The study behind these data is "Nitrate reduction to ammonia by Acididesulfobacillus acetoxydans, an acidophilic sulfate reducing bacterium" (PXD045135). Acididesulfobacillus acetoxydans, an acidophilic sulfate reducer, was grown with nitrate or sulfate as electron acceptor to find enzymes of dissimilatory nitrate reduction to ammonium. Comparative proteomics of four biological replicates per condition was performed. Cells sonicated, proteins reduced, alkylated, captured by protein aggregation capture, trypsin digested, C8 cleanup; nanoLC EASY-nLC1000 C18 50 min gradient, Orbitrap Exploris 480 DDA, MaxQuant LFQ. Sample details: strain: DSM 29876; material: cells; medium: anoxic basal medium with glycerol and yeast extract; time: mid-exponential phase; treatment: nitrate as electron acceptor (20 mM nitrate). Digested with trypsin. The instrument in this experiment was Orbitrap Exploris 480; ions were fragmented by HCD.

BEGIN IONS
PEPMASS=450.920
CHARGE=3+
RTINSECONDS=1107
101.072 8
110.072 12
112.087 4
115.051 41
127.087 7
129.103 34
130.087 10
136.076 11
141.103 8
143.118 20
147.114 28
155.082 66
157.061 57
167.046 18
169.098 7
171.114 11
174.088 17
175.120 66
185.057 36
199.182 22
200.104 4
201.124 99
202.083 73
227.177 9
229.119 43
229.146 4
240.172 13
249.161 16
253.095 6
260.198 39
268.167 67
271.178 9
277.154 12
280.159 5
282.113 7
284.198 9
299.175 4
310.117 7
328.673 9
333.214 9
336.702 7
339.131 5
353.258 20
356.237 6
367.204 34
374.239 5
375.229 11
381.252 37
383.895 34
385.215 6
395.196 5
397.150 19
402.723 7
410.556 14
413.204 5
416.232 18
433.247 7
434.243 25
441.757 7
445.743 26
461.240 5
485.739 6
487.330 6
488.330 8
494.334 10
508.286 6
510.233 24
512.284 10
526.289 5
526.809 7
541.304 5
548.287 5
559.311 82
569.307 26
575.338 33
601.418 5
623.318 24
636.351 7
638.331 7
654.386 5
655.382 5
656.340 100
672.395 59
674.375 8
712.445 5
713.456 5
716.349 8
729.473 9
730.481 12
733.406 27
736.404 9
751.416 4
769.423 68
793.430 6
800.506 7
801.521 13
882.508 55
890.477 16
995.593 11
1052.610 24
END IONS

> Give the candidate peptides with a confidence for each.
SNPGILISGHDLK
Confidence: high

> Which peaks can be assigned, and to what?
110.072 is immonium H, 129.103 is y1-H2O, 130.087 is y1-NH3, 147.114 is y1, 174.088 is a2, 185.057 is b2-NH3, 202.083 is b2, 260.198 is y2, 268.167 is internal-PGI, 282.113 is b3-NH3, 284.198 is internal-GIL, 310.117 is internal-GHD, 328.673 is y6^2+, 339.131 is b4-NH3, 375.229 is y3, 381.252 is internal-PGIL, 383.895 is y11^3+, 385.215 is y7^2+, 397.150 is internal-SGHD, 433.247 is y8-NH3^2+, 441.757 is y8^2+, 494.334 is internal-PGILI, 512.284 is y4, 526.809 is y10^2+, 569.307 is y5, 575.338 is y11^2+, 638.331 is y6-H2O, 656.340 is y6, 751.416 is y7-H2O, 769.423 is y7, 882.508 is y8, 995.593 is y9, 1052.610 is y10